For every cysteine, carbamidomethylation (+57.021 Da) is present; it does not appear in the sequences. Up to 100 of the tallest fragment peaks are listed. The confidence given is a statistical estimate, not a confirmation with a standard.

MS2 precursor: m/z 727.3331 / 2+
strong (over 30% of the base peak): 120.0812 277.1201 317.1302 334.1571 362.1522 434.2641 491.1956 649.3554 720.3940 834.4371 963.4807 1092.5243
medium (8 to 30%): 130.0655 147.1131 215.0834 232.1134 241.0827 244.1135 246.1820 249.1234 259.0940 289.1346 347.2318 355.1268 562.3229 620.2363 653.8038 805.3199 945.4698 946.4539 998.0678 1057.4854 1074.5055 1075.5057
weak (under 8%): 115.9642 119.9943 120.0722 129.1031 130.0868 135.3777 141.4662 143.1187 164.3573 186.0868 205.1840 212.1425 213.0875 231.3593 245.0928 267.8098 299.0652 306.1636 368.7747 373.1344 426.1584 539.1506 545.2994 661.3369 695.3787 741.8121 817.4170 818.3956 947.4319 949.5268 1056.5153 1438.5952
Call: (+27.99)-WFEENASQSTVK - 90%
Formula: C64H92N16O23
Calculated monoisotopic mass: 1452.6521 Da
Precursor mass error: -0.3 ppm
Bond coverage: 11 of 11
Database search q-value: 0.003
Protein: Interleukin enhancer-binding factor 2 (ILF2, Q12905)
Taxon: Homo sapiens
Order taken from the database: none
Interpreted peaks: 147.1131 -> y(1), 246.1820 -> y(2), 347.2318 -> y(3), 434.2641 -> y(4), 562.3229 -> y(5), 649.3554 -> y(6), 720.3940 -> y(7), 834.4371 -> y(8), 963.4807 -> y(9), 1092.5243 -> y(10), 215.0834 -> b(1), 362.1522 -> b(2), 491.1956 -> b(3), 620.2363 -> b(4), 805.3199 -> b(6), 129.1031 -> y(1)-H2O, 130.0868 -> y(1)-NH3, 545.2994 -> y(5)-NH3, 817.4170 -> y(8)-NH3, 945.4698 -> y(9)-H2O, 946.4539 -> y(9)-NH3, 1074.5055 -> y(10)-H2O, 1075.5057 -> y(10)-NH3, 334.1571 -> a(2), 186.0868 -> internal-NA, 241.0827 -> internal-EE-H2O, 249.1234 -> internal-FE-CO, 259.0940 -> internal-EE, 277.1201 -> internal-FE, 120.0812 -> imm(F)

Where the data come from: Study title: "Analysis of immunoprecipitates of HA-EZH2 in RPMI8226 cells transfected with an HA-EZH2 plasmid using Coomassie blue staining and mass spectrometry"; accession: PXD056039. Origin (species): Homo sapiens. Conditions of this sample: strain: RPMI8226; material: myeloma cell line immunoprecipitate; genotype: transfected with HA-EZH2 plasmid; treatment: anti-HA immunoprecipitation (bait HA-EZH2); extract: anti-HA immunoprecipitate, SDS-PAGE gel band, trypsin digest. Digestion enzyme: trypsin. Mass spectrometer: LTQ Orbitrap. Fragmentation method: HCD.